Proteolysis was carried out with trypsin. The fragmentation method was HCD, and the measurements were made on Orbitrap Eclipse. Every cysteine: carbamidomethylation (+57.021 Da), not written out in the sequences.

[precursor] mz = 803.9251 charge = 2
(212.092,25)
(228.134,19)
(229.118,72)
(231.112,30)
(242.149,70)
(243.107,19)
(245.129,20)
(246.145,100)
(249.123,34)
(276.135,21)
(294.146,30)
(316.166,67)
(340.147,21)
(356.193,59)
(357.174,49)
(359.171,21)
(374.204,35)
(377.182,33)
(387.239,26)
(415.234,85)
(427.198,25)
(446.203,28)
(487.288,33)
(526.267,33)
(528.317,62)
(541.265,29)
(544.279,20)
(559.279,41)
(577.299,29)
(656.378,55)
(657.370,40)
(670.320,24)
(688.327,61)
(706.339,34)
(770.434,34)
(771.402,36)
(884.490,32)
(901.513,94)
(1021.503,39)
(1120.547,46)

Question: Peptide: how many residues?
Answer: A total of 15 residues.

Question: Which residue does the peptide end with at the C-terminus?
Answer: That is leucine or isoleucine (L/I).

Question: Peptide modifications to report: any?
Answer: No, none to report.

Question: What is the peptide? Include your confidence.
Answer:
  GAFTSLEPFAVLQNL (firm, 99%)

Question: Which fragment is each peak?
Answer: y(2) = 246.145, y(8) = 901.513, int. PFAV = 415.234, y(2)-NH3 = 229.118, int. LQ = 242.149, int. PFA = 316.166, int. PFAVL = 528.317, b(7)-H2O = 688.327, y(3)-H2O = 356.193, int. PFAVLQ = 656.378, y(3)-NH3 = 357.174, b(10) = 1021.503, y(3) = 374.204, b(7) = 706.339, int. FT = 249.123, b(4) = 377.182, y(4) = 487.288, y(8)-NH3 = 884.490, int. FT-H2O = 231.112, b(6) = 577.299, b(5)-H2O = 446.203, b(3) = 276.135, b(4)-H2O = 359.171, int. PF = 245.129, int. QN = 243.107, y(2)-H2O = 228.134

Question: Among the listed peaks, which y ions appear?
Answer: y2, y3, y4 and y8.

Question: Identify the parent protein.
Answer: Uncharacterized protein LOC118238197 (LOC118238197, A0A9J7K0H3), residues 240 to 254; the same sequence is also encoded elsewhere (other genes: 2).

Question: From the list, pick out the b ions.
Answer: b3, b4, b6, b7 and b10.